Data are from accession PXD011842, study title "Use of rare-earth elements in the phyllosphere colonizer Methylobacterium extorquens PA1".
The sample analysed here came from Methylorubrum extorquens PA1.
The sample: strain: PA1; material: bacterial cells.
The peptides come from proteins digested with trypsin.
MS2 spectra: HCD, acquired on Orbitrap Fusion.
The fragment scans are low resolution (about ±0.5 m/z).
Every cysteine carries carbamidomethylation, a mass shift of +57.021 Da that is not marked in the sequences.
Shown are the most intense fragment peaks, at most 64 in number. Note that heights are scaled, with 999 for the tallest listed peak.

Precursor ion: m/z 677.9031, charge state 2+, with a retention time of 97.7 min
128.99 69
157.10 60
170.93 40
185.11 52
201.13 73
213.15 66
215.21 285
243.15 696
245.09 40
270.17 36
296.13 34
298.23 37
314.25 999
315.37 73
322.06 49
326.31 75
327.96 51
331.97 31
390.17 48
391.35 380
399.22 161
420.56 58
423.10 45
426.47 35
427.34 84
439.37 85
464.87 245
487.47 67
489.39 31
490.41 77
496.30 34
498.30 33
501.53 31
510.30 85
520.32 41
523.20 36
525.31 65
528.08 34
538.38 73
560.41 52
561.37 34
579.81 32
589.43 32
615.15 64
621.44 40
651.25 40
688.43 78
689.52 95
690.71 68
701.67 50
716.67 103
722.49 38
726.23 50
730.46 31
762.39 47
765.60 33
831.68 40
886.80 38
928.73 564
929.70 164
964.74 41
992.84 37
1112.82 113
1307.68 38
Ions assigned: 391.35 [y(3)], 490.41 [y(4)], 716.67 [y(6)], 831.68 [y(7)], 928.73 [y(8)], 464.87 [y(8)(2+)], 1112.82 [y(10)], 243.15 [b(2)], 314.25 [b(3)], 427.34 [b(4)], 964.74 [b(9)], 215.21 [a(2)], 399.22 [a(4)], 929.70 [y(8)+i]
Peptide call: LEALPDLIVPFK
Probability correct: 0.99
Modifications: none
Molecular formula: C66H107N13O17
Calculated monoisotopic mass: 1353.7908 Da
Intensity explained: 61%
Bonds covered: 7 of 11
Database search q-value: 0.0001
Protein: RNA pyrophosphohydrolase (rppH, A0AAX3WLS6)
Location: 154-165
Species: Methylorubrum extorquens
Order taken from the database: L1-E2, P10-K12